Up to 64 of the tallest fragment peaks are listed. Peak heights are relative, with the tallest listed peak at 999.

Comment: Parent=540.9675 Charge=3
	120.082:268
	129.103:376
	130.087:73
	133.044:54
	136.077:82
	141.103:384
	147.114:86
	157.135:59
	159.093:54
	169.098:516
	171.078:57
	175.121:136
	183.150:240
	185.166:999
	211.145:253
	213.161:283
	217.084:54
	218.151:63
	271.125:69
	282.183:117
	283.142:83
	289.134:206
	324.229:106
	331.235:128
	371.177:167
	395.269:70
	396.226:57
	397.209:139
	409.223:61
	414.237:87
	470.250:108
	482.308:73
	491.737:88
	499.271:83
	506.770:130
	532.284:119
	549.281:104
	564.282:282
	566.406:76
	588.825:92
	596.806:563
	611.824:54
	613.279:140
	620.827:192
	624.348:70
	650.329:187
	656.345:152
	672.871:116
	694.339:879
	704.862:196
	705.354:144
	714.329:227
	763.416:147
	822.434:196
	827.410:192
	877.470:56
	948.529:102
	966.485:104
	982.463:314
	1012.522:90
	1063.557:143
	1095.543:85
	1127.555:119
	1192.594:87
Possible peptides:
* VLPALN(deam)GKLTGM(ox)SFR (near certain)
PTMs: deamidation on N6 and oxidation on M12; Molecular formula: C72H121N19O21S; Calculated monoisotopic mass: 1619.8705 Da; Mass error: +6.3 ppm; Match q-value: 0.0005; Order not fixed by the main ion series: V1-L2, G7-K8, G11-M12, S13-F14
Fragment assignments:
- 120.082: F immonium
- 175.121: y1
- 185.166: a2
- 213.161: b2
- 282.183: internal-LPA
- 395.269: internal-LPAL
- 397.209: internal-PALN(deam)
- 409.223: y3
- 414.237: internal-LN(deam)GK
- 470.250: y13 3+
- 506.770: y9 2+
- 532.284: y10-CH4SO 2+
- 549.281: y5-CH4SO
- 564.282: y10 2+
- 588.825: y11-CH4SO 2+
- 611.824: y11-H2O 2+
- 613.279: y5
- 620.827: y11 2+
- 624.348: y12-CH4SO 2+
- 650.329: y6-CH4SO
- 656.345: y12 2+
- 672.871: y13-CH4SO 2+
- 704.862: y13 2+
- 714.329: y6
- 763.416: y7-CH4SO
- 827.410: y7
- 948.529: y9-CH4SO
- 1012.522: y9
- 1063.557: y10-CH4SO
- 1127.555: y10

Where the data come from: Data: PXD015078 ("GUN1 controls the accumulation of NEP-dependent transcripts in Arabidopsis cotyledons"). The sample was prepared from Arabidopsis thaliana. Protease used: trypsin. Instrument: Q Exactive.